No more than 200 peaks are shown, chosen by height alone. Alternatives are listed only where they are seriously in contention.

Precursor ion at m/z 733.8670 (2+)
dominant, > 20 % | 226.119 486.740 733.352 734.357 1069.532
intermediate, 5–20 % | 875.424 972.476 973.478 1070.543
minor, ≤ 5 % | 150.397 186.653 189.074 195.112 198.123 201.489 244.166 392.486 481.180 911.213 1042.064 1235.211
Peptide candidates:
1. TAPQPPPEGYNAPK (fairly confident, 90%)
Molecular formula: C66H99N17O21
Error: -0.5 ppm
Share of listed intensity explained: 58%
From protein: LOW QUALITY PROTEIN: disintegrin and metalloproteinase domain-containing protein 12 (LOC113494728, A0A7E5VLA2)
Protein positions: 1249-1262
Observed mass: 1465.719 Da
Stretches of unproven order: T1-Q4, P6-G9, Y10-A12, P13-K14
Annotated peaks: y10 at 1069.53; internal PQ at 226.12; y9++ at 486.74; y10 M+1 at 1070.54; b9 at 875.42; y9 M+1 at 973.48; y9 at 972.48; internal PQ-CO at 198.12; y2 at 244.17; internal PP at 195.11

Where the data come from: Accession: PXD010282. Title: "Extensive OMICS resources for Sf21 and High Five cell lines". Species in the dataset: Spodoptera frugiperda and Trichoplusia ni. Conditions of this sample: strain: High Five; material: cells; extract: tryptic peptides, high pH reversed-phase prefractionated; method: MaxQuant Andromeda peak list, HCD FTMS. Digestion protease: trypsin. The software merged each recognised isotope cluster into one peak at charge 1.